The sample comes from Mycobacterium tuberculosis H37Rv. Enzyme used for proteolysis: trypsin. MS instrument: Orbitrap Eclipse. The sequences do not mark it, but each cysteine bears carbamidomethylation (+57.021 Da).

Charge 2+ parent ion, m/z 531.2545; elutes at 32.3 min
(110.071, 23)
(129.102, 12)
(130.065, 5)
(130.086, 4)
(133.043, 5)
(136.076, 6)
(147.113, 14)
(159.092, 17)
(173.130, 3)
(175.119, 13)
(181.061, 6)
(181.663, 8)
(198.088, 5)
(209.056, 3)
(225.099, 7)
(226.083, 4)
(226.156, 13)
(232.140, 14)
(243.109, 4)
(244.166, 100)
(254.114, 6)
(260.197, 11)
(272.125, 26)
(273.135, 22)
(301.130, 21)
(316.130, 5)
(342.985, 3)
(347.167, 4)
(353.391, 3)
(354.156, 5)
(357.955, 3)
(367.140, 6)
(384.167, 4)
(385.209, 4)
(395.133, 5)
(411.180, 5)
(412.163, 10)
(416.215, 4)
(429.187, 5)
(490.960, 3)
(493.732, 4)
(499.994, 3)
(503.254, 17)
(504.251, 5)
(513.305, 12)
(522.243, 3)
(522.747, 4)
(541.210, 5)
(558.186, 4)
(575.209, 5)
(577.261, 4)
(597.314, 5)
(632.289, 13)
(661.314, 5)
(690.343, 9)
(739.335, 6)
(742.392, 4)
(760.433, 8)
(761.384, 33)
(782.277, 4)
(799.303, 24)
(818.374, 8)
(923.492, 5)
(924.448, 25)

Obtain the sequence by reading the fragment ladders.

Given a precursor m/z of 531.2545 and a charge of 2+, the neutral mass equals 1060.494 Da.

We read the y series from the C-terminus, starting from water plus a proton (19.018):
y1 175.119: +156.101 = R
y2 232.140: +57.021 = G
y3 347.167: +115.027 = D
y5 577.261: +230.094 = a gap that could be E + T, or M + V
y6 690.343: +113.082 = L/I
y7 761.384: +71.041 = A
y8 924.448: +163.064 = Y
Last y ion to MH+: 137.05 = H

Combined: HYAL<gap 230.094>DGR. These steps give only the mass of each gap. L is written for L/I.

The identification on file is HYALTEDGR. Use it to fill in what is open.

- TE: calculated 230.090, observed 230.094
The whole peptide comes to 1060.494 Da, against 1060.494 measured.

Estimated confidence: very strong
Assigned peaks:
m/z 110.07: imm. H
m/z 136.08: imm. Y
m/z 175.12: y1
m/z 232.14: y2
m/z 273.14: a2
m/z 301.13: b2
m/z 347.17: y3
m/z 354.16: b3-18
m/z 522.24: prec-18^2
m/z 522.75: prec-17^2
m/z 577.26: y5
m/z 690.34: y6
m/z 761.38: y7
m/z 924.45: y8
Probably co-isolated: QNWESGDPK (2+, m/z 530.74): y1 147.11, b2 243.11, y2 244.17, y4 416.22, b3 429.19, y6 632.29, y7 818.37